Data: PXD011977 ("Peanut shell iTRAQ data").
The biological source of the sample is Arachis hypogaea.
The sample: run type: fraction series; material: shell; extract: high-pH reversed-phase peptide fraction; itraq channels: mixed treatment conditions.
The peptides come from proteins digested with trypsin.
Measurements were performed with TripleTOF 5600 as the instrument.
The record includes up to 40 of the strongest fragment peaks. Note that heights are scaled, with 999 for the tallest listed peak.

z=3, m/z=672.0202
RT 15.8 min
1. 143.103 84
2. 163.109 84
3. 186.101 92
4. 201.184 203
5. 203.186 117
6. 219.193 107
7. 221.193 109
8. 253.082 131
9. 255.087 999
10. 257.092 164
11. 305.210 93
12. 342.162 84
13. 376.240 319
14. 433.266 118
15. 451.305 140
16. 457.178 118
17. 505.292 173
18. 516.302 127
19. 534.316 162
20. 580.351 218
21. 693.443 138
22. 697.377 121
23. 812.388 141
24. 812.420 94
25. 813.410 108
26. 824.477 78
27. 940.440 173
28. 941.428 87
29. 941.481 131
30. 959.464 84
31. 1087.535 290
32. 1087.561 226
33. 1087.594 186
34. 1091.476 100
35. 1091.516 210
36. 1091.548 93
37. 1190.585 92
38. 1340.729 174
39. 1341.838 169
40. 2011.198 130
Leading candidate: [iTRAQ8plex]-AEPTESGDVMIEK[iTRAQ8plex] (confidence 90%)
PTMs: an iTRAQ 8-plex tag on the N-terminus and an iTRAQ 8-plex tag on K13 | Formula: C72[13C]14H144N20[15N]2O30S | Mass error: -8.0 ppm | Bonds covered: 4 of 12 | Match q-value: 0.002 | Protein: Protein SIEVE ELEMENT OCCLUSION B (Ahy_A02g005455, A0A445E770) | Taxon: Arachis hypogaea
Identified fragments:
m/z 1091.516: b8
m/z 505.292: b2
m/z 693.443: y3
m/z 305.210: whole tag
m/z 1190.585: b9
m/z 824.477: y4